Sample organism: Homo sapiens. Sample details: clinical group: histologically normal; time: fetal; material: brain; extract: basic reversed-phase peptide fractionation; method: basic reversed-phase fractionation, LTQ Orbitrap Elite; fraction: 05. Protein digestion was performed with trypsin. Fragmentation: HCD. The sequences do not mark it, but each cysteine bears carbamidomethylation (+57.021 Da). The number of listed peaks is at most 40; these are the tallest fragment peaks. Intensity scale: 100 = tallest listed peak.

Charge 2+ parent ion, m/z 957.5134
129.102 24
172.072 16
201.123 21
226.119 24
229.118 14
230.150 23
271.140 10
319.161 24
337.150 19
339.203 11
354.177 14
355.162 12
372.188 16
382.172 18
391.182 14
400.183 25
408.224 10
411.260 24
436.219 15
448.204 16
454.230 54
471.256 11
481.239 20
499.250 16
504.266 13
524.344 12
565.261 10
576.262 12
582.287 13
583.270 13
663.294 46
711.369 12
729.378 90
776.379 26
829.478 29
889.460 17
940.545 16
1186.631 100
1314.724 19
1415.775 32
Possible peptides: {"QVGN[Deamidated]VTKPTVIISQEGDK": "60%", "Q[Deamidated]VGNVTKPTVIISQEGDK": "40%"}
Localization is not certain.
Protein match: Fatty acid-binding protein, brain (FABP7, O15540)
Position in protein: 32-49
Species: Homo sapiens
Measured neutral mass: 1913.012 Da
Identified fragments under the best match: y1-H2O at 129.10 | int VT at 201.12 | int TK at 230.15 | y3 at 319.16 | a4 at 372.19 | b4-H2O at 382.17 | b4 at 400.18 | int PTVI at 411.26 | y4 at 448.20 | a5 at 471.26 | b5-H2O at 481.24 | b5 at 499.25 | int PTVII at 524.34 | y5 at 576.26 | b6-H2O at 582.29 | b6-NH3 at 583.27 | y6 at 663.29 | b7-NH3 at 711.37 | y7 at 776.38 | y8 at 889.46 | y11 at 1186.63 | y12 at 1314.72 | y13 at 1415.78